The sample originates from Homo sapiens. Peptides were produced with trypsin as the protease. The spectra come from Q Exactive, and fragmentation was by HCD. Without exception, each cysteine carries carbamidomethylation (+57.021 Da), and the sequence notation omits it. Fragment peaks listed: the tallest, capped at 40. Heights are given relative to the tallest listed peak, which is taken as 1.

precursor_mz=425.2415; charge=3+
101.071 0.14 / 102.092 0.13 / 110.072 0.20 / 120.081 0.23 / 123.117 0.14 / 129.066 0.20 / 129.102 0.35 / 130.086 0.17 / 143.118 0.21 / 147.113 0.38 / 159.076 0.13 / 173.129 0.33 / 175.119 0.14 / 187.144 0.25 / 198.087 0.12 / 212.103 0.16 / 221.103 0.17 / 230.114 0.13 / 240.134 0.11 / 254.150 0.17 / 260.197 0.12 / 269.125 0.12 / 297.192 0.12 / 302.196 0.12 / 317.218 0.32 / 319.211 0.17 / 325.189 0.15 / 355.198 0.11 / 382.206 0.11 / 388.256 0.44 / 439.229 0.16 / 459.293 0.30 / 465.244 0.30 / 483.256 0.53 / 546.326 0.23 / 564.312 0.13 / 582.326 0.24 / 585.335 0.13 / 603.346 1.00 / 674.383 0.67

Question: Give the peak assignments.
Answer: y7+ 603.346; y8+ 674.383; b6-H2O+ 483.256; y4+ 388.256; y1+ 147.113; y1-H2O+ 129.102; y3+ 317.218; y5+ 459.293; b7-H2O+ 582.326; y6+ 546.326; b2+ 129.066; y1-NH3+ 130.086; b3-H2O+ 212.103; b4-H2O+ 325.189; a2+ 101.071; b3+ 230.114; y7-H2O+ 585.335; int GT 159.076; y2+ 260.197; b5-H2O+ 382.206

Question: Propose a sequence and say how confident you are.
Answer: AGTLGTVAGSAAGLK
ID confidence: 99%